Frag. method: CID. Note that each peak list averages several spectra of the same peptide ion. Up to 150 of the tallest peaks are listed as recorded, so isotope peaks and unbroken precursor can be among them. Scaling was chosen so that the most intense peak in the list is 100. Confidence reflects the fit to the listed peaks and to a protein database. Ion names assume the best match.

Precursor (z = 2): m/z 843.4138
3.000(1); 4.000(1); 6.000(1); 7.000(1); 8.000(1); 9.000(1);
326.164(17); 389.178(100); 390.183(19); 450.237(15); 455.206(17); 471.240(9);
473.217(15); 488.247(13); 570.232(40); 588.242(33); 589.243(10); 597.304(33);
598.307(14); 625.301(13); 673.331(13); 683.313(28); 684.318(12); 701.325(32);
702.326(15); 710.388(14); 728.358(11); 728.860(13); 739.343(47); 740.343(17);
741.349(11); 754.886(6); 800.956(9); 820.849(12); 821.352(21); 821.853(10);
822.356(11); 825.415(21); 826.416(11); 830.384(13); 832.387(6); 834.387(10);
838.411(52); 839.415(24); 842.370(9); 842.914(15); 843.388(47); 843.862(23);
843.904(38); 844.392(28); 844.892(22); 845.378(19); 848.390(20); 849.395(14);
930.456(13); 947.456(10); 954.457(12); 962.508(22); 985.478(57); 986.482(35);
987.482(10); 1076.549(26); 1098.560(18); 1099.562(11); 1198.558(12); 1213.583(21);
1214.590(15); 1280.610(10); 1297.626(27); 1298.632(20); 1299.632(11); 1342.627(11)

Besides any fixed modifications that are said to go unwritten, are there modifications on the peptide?
Yes (carbamidomethylation on C14).

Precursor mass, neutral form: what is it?
Multiplying (m/z − 1.00728) by 2 gives a neutral mass of 1684.813 Da.

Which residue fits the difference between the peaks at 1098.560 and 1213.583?
gap=115.023; residue=aspartate (D); residue mass=115.027

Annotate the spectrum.
389.178 → y3 +PLC(cam)
488.247 → y4 +V
625.301 → y5 +H
739.343 → y6 +N
838.411 → y7 +V
985.478 → y8 +F
1098.560 → y9 +L
1213.583 → y10 +D
1342.627 → y11 +E
728.358 → y12++ +L
473.217 → b4
588.242 → b5 +D
701.325 → b6 +L
848.390 → b7 +F
947.456 → b8 +V
1198.558 → b10 +NH
1297.626 → b11 +V
326.164 → b3-H2O
455.206 → b4-H2O
570.232 → b5-H2O
683.313 → b6-H2O
830.384 → b7-H2O
673.331 → a6
450.237 → int. VNHV
471.240 → int. LEDL
390.183 → y3 iso1
589.243 → b5 iso1
684.318 → b6-H2O iso1
702.326 → b6 iso1
728.860 → y12++ iso1
740.343 → y6 iso1
741.349 → y6 iso2
839.415 → y7 iso1
849.395 → b7 iso1
986.482 → y8 iso1
987.482 → y8 iso2
1099.562 → y9 iso1
1214.590 → y10 iso1
1298.632 → b11 iso1
1299.632 → b11 iso2

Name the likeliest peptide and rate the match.
ETLEDLFVNHVPLC(cam)
Match confidence: almost certain

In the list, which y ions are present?
y3, y4, y5, y6, y7, y8, y9, y10, y11 and y12.